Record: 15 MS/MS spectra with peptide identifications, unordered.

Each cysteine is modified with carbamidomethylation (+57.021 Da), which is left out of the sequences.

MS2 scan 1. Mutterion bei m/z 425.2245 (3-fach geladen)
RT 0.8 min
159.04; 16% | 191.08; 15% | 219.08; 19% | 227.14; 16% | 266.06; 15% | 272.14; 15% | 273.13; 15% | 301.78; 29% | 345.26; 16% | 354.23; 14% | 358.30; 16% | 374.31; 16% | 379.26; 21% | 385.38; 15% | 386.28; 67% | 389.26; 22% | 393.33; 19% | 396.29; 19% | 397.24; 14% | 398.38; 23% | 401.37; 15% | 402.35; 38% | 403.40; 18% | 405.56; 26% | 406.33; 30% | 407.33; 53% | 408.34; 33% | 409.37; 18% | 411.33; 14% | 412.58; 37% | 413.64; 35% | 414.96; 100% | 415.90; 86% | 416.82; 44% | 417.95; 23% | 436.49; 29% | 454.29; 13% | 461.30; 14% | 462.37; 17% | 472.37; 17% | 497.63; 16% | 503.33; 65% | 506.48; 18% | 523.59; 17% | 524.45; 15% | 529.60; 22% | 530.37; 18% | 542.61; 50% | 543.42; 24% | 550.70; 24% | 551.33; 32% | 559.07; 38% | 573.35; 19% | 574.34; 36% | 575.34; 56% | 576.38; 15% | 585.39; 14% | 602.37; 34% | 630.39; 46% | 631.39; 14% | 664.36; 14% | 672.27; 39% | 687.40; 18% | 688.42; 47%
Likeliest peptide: DQEGEIVTGVVK
Reliability: 0.90
Other candidates: n/a
Fragment matches: y3 +VVK = 345.26 | y4 +G = 402.35 | y5 +T = 503.33 | y6 +V = 602.37 | y6^2 = 301.78 | y7^2 +I = 358.30 | b6 = 672.27 | b7^2 +V = 386.28

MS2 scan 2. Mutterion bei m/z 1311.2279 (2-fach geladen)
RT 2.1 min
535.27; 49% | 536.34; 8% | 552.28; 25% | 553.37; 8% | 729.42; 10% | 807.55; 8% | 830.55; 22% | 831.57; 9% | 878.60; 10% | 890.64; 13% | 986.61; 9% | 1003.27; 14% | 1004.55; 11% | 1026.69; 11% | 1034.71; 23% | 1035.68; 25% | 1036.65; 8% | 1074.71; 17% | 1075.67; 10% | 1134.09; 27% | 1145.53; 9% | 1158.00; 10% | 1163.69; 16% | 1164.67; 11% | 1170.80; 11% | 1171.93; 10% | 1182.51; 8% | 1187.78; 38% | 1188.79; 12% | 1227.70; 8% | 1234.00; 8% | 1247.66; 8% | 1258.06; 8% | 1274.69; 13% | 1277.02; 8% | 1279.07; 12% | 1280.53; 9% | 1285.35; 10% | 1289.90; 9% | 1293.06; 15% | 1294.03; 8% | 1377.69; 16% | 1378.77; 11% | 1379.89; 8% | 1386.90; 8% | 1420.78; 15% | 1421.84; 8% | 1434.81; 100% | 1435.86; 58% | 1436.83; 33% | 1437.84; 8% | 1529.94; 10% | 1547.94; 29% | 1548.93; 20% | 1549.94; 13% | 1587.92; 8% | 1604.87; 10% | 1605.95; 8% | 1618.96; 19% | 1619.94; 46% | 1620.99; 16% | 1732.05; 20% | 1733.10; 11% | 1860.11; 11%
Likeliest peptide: LGANPVPLQLAIGAEEAFTGVVDLVK
Reliability: 0.90
Other candidates: n/a
Fragment matches: y7 = 729.42 | y8 +T = 830.55 | y13 = 1377.69 | y14 +G = 1434.81 | y15 +I = 1547.94 | y16 +A = 1618.96 | y17 +L = 1732.05 | y18 +Q = 1860.11 | y20^2 +PL = 1035.68 | b6 = 552.28 | b9 +PLQ = 890.64 | b11 +LA = 1074.71 | b12 +I = 1187.78 | b6-17 = 535.27 | b10-17 = 986.61 | b12-17 = 1170.80 | b13-17 = 1227.70 | b6-17 iso1 = 536.34 | b6 iso1 = 553.37 | y8 iso1 = 831.57 | b11 iso1 = 1075.67 | b12-17 iso1 = 1171.93 | b12 iso1 = 1188.79 | y13 iso1 = 1378.77 | y14 iso1 = 1435.86 | y15 iso1 = 1548.93 | y17 iso1 = 1733.10

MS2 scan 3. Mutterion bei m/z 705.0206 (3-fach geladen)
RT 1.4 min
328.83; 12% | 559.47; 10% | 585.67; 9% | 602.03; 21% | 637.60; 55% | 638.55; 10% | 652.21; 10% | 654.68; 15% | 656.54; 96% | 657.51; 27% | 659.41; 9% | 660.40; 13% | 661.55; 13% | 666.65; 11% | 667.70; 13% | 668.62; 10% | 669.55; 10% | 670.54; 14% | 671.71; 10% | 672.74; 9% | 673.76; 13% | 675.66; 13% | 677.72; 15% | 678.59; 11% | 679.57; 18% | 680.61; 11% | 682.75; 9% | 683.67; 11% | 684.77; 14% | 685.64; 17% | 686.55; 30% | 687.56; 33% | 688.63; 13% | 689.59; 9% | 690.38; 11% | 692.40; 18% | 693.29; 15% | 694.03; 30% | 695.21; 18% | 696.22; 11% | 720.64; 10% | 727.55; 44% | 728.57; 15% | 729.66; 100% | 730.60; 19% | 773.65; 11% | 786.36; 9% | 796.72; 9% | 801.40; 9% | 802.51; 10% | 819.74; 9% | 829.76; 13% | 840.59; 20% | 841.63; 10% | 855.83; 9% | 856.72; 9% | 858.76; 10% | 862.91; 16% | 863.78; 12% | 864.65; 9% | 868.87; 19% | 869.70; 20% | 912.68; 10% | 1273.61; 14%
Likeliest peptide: GPIDNDGFSAVEAIAPGVIDR
Reliability: 0.90
Other candidates: n/a
Fragment matches: y5 = 559.47 | y6 +P = 656.54 | y6^2 = 328.83 | y7 +A = 727.55 | y8 +I = 840.59 | b12^2 = 602.03 | b13 +A = 1273.61 | b13^2 = 637.60 | b14^2 +I = 694.03 | b15^2 +A = 729.66 | b19^2 = 912.68 | b15-18^2 = 720.64 | y6 iso1 = 657.51 | y7 iso1 = 728.57 | y8 iso1 = 841.63

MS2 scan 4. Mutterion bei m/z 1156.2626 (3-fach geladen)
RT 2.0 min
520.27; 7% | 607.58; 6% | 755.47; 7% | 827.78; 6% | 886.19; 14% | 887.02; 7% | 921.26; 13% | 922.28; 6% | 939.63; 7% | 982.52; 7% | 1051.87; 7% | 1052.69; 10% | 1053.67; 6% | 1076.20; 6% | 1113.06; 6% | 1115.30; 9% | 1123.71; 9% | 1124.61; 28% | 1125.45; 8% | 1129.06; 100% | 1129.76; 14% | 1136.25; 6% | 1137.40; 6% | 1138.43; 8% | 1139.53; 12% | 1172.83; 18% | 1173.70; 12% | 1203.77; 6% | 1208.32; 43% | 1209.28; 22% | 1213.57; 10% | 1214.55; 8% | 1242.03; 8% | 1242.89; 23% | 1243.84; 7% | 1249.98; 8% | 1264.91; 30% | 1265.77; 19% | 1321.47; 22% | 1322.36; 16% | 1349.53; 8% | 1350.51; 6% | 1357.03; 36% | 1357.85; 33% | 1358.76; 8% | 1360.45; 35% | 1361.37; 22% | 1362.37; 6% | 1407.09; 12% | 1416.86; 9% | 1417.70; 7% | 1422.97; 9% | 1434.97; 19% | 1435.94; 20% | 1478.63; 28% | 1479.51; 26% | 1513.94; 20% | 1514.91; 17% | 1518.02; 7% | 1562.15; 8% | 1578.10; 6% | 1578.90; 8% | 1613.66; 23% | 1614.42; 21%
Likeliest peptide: LQAQASGVALLADEQLQQLEASLQALTDEEKR
Reliability: 0.90
Other candidates: n/a
Fragment matches: y12 = 1360.45 | y19^2 = 1115.30 | y20^2 +D = 1172.83 | y21^2 +A = 1208.32 | y22^2 +L = 1264.91 | y23^2 +L = 1321.47 | y24^2 +A = 1357.03 | y26^2 +GV = 1434.97 | y28^2 +AS = 1513.94 | y29^2 +Q = 1578.10 | y30^2 +A = 1613.66 | y30^3 = 1076.20 | b8 = 755.47 | b10 +AL = 939.63 | b11 +L = 1052.69 | b12 +A = 1123.71 | y27^2 or b15-17 = 1478.63 | b11 iso1 = 1053.67 | y12 iso1 = 1361.37

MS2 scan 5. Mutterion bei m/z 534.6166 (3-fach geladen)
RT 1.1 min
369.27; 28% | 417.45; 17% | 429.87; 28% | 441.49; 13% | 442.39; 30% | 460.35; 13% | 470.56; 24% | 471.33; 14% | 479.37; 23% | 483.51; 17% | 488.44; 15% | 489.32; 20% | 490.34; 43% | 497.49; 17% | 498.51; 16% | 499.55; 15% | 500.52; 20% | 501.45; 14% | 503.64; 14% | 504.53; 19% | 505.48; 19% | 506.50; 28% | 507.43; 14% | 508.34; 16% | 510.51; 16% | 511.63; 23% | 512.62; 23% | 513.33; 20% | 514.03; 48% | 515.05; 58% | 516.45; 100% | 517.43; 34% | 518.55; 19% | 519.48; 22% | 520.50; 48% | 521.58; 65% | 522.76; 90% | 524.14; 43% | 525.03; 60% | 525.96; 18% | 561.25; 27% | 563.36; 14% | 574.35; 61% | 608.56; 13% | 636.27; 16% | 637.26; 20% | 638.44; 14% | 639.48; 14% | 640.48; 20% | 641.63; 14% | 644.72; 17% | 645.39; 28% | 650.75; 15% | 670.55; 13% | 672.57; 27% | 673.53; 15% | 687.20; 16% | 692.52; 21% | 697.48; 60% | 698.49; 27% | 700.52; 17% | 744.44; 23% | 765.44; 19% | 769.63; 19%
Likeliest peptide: VTTETIVNGINDGLR
Reliability: 0.90
Other candidates: n/a
Fragment matches: y4 = 460.35 | y5 +N = 574.35 | y9^2 = 479.37 | b6 = 645.39 | b10^2 = 515.05 | y8^2 or b8^2 = 429.87 | y7 or b7 = 744.44

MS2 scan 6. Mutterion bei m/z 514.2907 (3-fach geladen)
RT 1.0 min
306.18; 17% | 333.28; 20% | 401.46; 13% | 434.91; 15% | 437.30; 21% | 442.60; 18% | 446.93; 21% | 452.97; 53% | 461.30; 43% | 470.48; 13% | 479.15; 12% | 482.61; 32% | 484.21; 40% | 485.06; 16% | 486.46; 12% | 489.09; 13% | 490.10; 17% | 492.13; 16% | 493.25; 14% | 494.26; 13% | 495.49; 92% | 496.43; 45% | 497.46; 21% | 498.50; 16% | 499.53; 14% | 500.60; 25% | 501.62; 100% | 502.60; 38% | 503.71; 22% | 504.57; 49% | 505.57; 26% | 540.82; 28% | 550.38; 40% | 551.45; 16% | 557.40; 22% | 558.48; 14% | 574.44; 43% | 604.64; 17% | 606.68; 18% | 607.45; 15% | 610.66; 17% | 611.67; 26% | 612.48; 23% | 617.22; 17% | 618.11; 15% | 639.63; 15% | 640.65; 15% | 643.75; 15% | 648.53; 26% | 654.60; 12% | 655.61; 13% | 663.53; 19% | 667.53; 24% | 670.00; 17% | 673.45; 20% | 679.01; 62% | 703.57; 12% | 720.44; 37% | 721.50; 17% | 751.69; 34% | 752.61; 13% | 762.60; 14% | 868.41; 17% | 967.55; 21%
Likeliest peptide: IAPLTTGDVVLQSAR
Reliability: 0.99
Other candidates: n/a
Fragment matches: y3 +SAR = 333.28 | y4 +Q = 461.30 | y5 +L = 574.44 | y6 +V = 673.45 | y13^2 = 679.01 | b7 = 654.60 | b9 +DV = 868.41 | b9^2 = 434.91 | b10 +V = 967.55 | b10^2 = 484.21 | b11^2 +L = 540.82 | b13^2 +QS = 648.53 | y5-17 = 557.40

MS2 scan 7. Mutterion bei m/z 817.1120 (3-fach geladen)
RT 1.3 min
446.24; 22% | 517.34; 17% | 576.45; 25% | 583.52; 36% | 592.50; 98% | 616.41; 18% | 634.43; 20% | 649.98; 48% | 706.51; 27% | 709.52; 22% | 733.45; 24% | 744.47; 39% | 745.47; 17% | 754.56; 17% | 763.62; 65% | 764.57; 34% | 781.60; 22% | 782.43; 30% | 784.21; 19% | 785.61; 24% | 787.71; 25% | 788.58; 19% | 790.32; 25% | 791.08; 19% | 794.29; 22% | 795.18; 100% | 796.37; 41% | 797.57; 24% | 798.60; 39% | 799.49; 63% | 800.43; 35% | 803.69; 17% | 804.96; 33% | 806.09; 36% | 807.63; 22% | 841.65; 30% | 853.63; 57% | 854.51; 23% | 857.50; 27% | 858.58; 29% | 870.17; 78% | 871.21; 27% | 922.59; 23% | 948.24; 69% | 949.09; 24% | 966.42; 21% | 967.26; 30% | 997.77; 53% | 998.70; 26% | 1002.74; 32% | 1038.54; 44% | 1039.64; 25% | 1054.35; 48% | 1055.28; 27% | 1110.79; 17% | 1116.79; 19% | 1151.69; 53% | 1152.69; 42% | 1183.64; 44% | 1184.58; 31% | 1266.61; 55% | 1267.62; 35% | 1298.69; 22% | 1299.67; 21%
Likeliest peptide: VPLVTTGGAGGQIDPTQIQVADLAK
Reliability: 0.90
Other candidates: n/a
Fragment matches: y4 = 446.24 | y5 +A = 517.34 | y6 +V = 616.41 | y7 +Q = 744.47 | y8 +I = 857.50 | y11 +PTQ = 1183.64 | y11^2 = 592.50 | y12 +D = 1298.69 | y12^2 = 649.98 | y13^2 +I = 706.51 | b12 = 1038.54 | b13 +I = 1151.69 | b13^2 = 576.45 | b14 +D = 1266.61 | b20^2 = 967.26 | b21^2 +A = 1002.74 | b23^2 +DL = 1116.79 | b18^2 or b10 = 853.63 | y7 iso1 = 745.47 | b12 iso1 = 1039.64 | b13 iso1 = 1152.69 | y11 iso1 = 1184.58 | b14 iso1 = 1267.62 | y12 iso1 = 1299.67

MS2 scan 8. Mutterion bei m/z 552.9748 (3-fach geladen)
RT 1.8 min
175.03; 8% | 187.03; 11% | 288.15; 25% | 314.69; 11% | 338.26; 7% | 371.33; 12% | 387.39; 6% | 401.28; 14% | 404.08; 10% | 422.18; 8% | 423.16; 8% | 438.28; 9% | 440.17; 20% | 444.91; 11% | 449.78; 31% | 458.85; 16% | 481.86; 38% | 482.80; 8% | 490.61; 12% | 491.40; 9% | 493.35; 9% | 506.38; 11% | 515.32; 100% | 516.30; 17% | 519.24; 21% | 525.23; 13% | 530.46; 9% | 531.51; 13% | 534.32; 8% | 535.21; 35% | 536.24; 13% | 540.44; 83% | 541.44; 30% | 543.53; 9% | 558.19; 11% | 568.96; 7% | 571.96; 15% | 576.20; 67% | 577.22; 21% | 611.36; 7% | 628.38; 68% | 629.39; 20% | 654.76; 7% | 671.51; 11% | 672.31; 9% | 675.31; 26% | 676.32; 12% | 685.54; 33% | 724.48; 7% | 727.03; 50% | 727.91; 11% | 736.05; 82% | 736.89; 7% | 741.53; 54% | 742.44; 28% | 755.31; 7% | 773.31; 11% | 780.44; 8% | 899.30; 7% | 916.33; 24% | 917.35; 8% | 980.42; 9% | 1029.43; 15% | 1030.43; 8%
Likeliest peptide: DEAIEARMINLLIR
Reliability: 0.85
Other candidates: n/a
Fragment matches: y1 +R = 175.03 | y2 +I = 288.15 | y3 +L = 401.28 | y5 +NL = 628.38 | y5^2 = 314.69 | y6 +I = 741.53 | y6^2 = 371.33 | y11^2 = 671.51 | b5 = 558.19 | b8 +ARM = 916.33 | b8^2 = 458.85 | b9 +I = 1029.43 | b12^2 +NLL = 685.54 | y6-17 = 724.48 | b8-17 = 899.30 | b8-18^2 = 449.78 | b9-18^2 or y8-17^2 = 506.38 | b9^2 or y8^2 = 515.32 | y5 iso1 = 629.39 | y6 iso1 = 742.44 | b8 iso1 = 917.35 | b9 iso1 = 1030.43

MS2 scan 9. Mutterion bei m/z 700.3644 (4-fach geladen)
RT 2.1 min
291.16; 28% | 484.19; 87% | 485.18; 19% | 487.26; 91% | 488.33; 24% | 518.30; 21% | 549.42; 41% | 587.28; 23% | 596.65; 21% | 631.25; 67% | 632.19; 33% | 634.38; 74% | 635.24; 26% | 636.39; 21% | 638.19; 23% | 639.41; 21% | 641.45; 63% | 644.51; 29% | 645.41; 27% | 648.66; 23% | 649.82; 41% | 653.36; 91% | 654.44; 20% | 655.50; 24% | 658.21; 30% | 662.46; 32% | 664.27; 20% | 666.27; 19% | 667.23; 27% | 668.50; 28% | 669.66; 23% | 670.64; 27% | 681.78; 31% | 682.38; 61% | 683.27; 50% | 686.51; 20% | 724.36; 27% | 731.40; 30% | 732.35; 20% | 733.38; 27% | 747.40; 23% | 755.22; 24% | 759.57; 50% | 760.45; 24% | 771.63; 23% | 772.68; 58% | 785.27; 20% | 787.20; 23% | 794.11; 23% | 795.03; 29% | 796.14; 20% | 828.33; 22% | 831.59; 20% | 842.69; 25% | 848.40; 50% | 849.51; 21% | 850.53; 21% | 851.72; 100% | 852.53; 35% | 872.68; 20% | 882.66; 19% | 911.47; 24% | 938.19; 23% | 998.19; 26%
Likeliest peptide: GEPAEFPVNGVIAGWIEALTLM[Oxidation]PVGSK
Reliability: 0.90
Other candidates: n/a
Fragment matches: y3 +GSK = 291.16 | y5 +PV = 487.26 | y6 +M[Oxidation] = 634.38 | y7 +L = 747.40 | y8 +T = 848.40 | y14^2 = 759.57 | y15^2 +A = 795.03 | y16^2 +I = 851.72 | b5 = 484.19 | b6 +F = 631.25 | b13^2 = 641.45 | b5 iso1 = 485.18 | y5 iso1 = 488.33 | b6 iso1 = 632.19 | y6 iso1 = 635.24 | y8 iso1 = 849.51

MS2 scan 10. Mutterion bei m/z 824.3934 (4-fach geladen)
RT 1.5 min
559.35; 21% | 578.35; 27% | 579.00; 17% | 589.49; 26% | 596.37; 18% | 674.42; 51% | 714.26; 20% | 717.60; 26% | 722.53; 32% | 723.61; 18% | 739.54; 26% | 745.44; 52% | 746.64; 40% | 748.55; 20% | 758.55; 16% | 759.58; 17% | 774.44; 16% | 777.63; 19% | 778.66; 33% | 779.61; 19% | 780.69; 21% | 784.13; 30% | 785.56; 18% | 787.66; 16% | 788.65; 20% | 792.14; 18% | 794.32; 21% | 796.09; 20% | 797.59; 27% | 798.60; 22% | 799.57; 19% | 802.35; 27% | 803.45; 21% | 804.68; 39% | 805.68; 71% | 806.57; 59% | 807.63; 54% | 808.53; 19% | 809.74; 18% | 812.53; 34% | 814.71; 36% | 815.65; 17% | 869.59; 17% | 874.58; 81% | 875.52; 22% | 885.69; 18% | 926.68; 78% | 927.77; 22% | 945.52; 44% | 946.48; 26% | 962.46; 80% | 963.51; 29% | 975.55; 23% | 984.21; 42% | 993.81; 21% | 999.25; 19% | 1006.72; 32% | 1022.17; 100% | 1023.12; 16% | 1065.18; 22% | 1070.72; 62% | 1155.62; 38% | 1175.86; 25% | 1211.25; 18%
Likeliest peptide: AAVEGVVAHGAPYSWENLCQPLAEADDVLGR
Reliability: 0.90
Other candidates: n/a
Fragment matches: y5 = 559.35 | y6 +D = 674.42 | y7 +A = 745.44 | y8 +E = 874.58 | y9 +A = 945.52 | y11 +PL = 1155.62 | y11^2 = 578.35 | y13^2 +CQ = 722.53 | y17^2 = 993.81 | b11 = 962.46 | b15^2 = 748.55 | b18^2 +ENL = 926.68 | b19^2 +C = 1006.72 | b20^2 +Q = 1070.72 | b22^2 +PL = 1175.86 | b23^2 +A = 1211.25 | b15-18^2 = 739.54 | y8 iso1 = 875.52 | y9 iso1 = 946.48 | b11 iso1 = 963.51

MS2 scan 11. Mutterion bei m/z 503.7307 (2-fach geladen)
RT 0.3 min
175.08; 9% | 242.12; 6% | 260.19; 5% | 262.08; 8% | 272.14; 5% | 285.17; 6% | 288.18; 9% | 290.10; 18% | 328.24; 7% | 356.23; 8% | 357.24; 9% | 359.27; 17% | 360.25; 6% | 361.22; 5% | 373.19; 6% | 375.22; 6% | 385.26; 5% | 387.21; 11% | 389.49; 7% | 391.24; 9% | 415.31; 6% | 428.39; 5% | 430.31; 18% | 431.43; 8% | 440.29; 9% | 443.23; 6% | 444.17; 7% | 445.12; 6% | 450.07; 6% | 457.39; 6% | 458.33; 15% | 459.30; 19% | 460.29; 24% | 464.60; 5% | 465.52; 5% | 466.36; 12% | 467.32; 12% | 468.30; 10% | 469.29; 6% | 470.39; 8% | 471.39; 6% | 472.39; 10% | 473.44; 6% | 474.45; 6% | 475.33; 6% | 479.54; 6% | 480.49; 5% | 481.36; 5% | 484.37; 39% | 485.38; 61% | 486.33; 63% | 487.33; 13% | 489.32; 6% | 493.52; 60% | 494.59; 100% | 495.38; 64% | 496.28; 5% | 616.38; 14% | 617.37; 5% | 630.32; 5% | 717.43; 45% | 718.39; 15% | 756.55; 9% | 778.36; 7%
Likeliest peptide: CETDAAAIR
Reliability: 0.99
Other candidates: n/a
Fragment matches: y1 +R = 175.08 | y2 +I = 288.18 | y3 +A = 359.27 | y4 +A = 430.31 | y6 +DA = 616.38 | y7 +T = 717.43 | b2 +CE = 290.10 | b3 +T = 391.24 | b2-18 = 272.14 | b3-18 = 373.19 | b6-18 = 630.32 | a2 = 262.08 | parent-18^2 = 494.59 | y6 iso1 = 617.37 | y7 iso1 = 718.39

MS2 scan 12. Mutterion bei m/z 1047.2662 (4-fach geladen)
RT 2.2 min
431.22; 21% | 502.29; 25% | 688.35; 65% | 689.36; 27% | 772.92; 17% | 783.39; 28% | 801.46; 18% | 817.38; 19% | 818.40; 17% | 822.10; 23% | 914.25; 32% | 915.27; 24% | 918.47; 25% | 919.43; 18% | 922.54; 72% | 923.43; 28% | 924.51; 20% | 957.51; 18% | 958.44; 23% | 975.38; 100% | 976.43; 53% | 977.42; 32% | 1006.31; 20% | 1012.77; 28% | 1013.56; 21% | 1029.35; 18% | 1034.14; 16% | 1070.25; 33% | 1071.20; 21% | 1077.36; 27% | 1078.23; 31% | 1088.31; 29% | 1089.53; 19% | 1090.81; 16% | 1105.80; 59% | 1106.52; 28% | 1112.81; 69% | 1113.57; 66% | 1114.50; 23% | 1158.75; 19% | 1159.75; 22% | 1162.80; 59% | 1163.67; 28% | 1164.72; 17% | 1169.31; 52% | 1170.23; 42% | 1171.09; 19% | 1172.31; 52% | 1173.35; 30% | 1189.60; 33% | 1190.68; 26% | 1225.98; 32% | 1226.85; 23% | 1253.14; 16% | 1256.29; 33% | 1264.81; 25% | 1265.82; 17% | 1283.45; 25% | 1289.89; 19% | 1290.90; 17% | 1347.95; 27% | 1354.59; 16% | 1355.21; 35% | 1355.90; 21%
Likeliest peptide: YADADLNDVTLHSEVSLPFDLLVNQNLTLGTEWAQQR
Reliability: 0.90
Other candidates: n/a
Fragment matches: y3 +QQR = 431.22 | y4 +A = 502.29 | y5 +W = 688.35 | y6 +E = 817.38 | y7 +T = 918.47 | y8 +G = 975.38 | y10 +TL = 1189.60 | y20^2 = 1172.31 | b17^2 = 922.54 | b21^2 = 1158.75 | b23^2 +LV = 1264.81 | y8-17 = 958.44 | b14^2 or y13^2 = 772.92 | y33^3 or b23-17^2 = 1256.29 | y5 iso1 = 689.36 | y7 iso1 = 919.43 | y8 iso1 = 976.43 | y10 iso1 = 1190.68

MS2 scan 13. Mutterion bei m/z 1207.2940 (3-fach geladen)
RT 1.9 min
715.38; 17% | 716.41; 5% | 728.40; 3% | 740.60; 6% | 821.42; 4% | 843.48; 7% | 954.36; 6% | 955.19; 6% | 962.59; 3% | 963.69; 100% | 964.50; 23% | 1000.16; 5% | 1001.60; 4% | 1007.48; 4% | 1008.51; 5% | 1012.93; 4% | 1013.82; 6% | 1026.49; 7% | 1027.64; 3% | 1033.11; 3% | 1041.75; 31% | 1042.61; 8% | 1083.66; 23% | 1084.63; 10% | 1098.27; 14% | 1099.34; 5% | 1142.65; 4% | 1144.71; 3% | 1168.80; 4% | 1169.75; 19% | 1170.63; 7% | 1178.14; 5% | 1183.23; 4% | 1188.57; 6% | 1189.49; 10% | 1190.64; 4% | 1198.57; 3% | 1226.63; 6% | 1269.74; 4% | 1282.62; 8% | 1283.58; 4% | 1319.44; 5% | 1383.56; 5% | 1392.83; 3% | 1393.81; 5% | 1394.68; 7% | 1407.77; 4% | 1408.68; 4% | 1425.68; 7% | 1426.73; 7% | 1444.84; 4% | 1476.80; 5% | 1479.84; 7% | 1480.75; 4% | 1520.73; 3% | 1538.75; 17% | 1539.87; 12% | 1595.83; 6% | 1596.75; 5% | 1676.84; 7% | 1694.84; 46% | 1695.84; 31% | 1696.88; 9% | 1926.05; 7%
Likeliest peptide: IIDTLIDAGADALELGIPFSDPLADGPTIQNANLR
Reliability: 0.90
Other candidates: n/a
Fragment matches: y6 = 715.38 | y9 +PTI = 1026.49 | y10 +G = 1083.66 | y11 +D = 1198.57 | y12 +A = 1269.74 | y14 +PL = 1479.84 | y14^2 = 740.60 | y18 = 1926.05 | y18^2 = 963.69 | y25^2 = 1319.44 | b11 = 1098.27 | b13 +AL = 1282.62 | b17 = 1694.84 | y9-18 = 1008.51 | b14-18 = 1393.81 | y22^2 or b12 = 1169.75 | y6 iso1 = 716.41 | y9 iso1 = 1027.64 | y10 iso1 = 1084.63 | b11 iso1 = 1099.34 | b13 iso1 = 1283.58 | y14 iso1 = 1480.75 | b17 iso1 = 1695.84

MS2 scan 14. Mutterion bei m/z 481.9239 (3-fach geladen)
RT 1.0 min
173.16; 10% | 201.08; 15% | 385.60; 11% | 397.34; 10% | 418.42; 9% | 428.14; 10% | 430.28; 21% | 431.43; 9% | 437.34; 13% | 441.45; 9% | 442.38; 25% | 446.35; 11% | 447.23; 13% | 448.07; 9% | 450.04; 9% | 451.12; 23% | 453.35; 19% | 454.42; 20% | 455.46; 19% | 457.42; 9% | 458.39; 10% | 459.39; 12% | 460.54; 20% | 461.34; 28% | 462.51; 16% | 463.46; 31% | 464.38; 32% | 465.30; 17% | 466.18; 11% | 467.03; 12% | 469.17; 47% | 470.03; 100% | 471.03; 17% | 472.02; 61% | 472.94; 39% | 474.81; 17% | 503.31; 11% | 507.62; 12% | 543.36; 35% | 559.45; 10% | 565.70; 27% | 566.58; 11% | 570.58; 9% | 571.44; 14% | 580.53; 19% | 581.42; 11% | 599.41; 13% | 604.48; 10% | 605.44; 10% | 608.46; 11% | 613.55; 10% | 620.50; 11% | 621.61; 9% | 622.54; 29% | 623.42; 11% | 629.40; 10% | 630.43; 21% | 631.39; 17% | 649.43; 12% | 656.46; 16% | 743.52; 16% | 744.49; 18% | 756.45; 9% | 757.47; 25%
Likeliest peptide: DLQQTTTLLDPAK
Reliability: 0.90
Other candidates: n/a
Fragment matches: y4 = 430.28 | y5 +L = 543.36 | y6 +L = 656.46 | y7 +T = 757.47 | y11^2 = 608.46 | b12^2 = 649.43 | a2 or y2-17 = 201.08

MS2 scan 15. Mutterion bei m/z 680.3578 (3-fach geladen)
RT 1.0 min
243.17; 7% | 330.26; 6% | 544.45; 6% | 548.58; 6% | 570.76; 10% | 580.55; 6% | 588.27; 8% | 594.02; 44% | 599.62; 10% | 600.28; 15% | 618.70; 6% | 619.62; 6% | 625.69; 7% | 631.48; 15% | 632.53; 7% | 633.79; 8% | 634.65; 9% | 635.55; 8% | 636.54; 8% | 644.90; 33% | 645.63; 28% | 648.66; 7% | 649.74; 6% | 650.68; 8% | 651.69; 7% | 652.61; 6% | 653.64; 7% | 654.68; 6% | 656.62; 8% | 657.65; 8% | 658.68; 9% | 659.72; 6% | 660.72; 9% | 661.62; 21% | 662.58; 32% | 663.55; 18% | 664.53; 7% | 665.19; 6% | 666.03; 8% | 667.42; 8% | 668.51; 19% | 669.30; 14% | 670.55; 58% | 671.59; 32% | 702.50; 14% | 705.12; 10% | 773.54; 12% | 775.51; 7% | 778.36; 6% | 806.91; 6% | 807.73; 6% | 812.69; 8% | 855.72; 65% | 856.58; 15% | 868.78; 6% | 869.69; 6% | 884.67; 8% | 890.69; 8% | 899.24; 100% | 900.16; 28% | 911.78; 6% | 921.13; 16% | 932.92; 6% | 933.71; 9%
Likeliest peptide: LESPGGVVHGYGLAASQLQR
Reliability: 0.99
Other candidates: n/a
Fragment matches: y4 = 544.45 | y5 +S = 631.48 | y6 +A = 702.50 | y7 +A = 773.54 | y17^2 = 855.72 | y17^3 = 570.76 | y18^2 +S = 899.24 | b2 +LE = 243.17 | b3 +S = 330.26 | b13^2 = 633.79 | b15^2 +AA = 705.12 | b17^2 +SQ = 812.69 | b14-18^2 = 660.72 | y5 iso1 = 632.53

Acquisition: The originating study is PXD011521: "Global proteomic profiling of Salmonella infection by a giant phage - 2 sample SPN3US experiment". Protease: trypsin. Instrument of acquisition: LTQ Orbitrap Velos. Fragment tolerance: 0.5 m/z.